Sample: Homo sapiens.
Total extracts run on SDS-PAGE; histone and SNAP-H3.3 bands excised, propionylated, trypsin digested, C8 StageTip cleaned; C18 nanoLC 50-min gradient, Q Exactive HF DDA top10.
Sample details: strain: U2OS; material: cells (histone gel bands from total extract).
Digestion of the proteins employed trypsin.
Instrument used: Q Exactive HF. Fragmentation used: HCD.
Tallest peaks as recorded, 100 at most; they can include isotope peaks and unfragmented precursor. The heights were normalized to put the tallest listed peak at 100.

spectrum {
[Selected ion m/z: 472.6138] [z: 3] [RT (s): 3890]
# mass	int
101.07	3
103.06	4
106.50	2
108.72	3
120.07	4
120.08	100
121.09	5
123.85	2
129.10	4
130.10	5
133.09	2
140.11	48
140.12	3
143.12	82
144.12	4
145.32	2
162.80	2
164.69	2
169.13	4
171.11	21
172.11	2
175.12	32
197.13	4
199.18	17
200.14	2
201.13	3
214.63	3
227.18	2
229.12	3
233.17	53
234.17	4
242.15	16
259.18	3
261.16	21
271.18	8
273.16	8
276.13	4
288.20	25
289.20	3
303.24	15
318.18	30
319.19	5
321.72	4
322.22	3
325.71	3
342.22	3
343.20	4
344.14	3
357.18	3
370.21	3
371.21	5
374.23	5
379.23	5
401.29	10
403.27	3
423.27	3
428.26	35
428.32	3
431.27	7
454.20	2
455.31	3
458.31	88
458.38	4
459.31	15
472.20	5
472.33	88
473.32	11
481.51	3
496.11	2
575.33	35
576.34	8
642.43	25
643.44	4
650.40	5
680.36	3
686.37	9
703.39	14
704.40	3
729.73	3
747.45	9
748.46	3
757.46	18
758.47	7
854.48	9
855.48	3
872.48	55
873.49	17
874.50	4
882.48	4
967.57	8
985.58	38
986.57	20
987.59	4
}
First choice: GLFIIDDK(prop)GILR (fairly confident, 90%)
Precursor error: +0.8 ppm
Intensity explained: 65%
Bond coverage: 10 of 11
Precursor neutral mass: 1414.820 Da
Order taken from the database: G1-L2
Peak identities: y1 = 175.12, y2 = 288.20, y3 = 401.29, y4 = 458.31, y5 = 642.43, y5++ = 321.72, y6 = 757.46, y6++ = 379.23, y7 = 872.48, y8 = 985.58, b2 = 171.11, b3 = 318.18, b4 = 431.27, y2-NH3 = 271.18, y7-H2O = 854.48, y8-H2O = 967.57, a2 = 143.12, a4 = 403.27, internal II-CO = 199.18, internal ID-CO = 201.13, internal II = 227.18, internal ID = 229.12, internal LF-CO = 233.17, internal K(prop)G = 242.15, internal LF = 261.16, internal IDD = 344.14, internal DDK(prop)G = 472.20, immonium F = 120.08, immonium F M+1 = 121.09, a2 M+1 = 144.12, b2 M+1 = 172.11, internal LF-CO M+1 = 234.17, y2 M+1 = 289.20, b3 M+1 = 319.19, y5++ M+1 = 322.22, y4 M+1 = 459.31, y5 M+1 = 643.44, y6 M+1 = 758.47, y7-H2O M+1 = 855.48, y7 M+1 = 873.49, y8 M+1 = 986.57